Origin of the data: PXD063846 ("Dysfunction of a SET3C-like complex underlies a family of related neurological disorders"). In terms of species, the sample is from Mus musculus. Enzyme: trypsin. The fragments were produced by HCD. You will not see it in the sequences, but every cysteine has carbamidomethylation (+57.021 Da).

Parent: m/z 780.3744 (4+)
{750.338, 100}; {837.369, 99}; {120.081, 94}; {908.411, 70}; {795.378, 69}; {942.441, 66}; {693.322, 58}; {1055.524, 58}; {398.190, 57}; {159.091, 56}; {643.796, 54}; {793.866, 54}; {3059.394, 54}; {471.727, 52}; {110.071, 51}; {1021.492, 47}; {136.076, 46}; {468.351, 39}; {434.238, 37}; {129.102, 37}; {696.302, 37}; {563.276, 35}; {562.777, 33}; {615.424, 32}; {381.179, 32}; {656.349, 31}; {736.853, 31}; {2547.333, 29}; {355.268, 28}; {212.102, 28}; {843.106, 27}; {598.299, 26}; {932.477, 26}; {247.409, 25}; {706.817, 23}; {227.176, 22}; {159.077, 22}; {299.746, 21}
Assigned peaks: 434.238 -> y4; 693.322 -> y7; 750.338 -> y8; 837.369 -> y9; 908.411 -> y10; 1021.492 -> y11; 696.302 -> b6; 795.378 -> b7; 398.190 -> b7(2+); 942.441 -> b8; 471.727 -> b8(2+); 1055.524 -> b9; 643.796 -> b11(2+); 736.853 -> b12(2+); 793.866 -> b13(2+); 159.077 -> AS internal; 212.102 -> NP internal; 227.176 -> LL internal; 110.071 -> Imm-H; 120.081 -> Imm-F; 159.091 -> Imm-W
Match: RGHESEVFICAWNPVSDLLASGSGDSTAR, 0.90
Modified residues: only the fixed ones
Monoisotopic mass: 3117.4574 Da
Bond coverage: 13 of 28
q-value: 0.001
Neutral mass: 3117.468 Da
Peptide ends: one end was not made by the enzyme
Order not shown by the fragments: R1-E6, C10-A11, P14-L18, S23-D25, S26-R29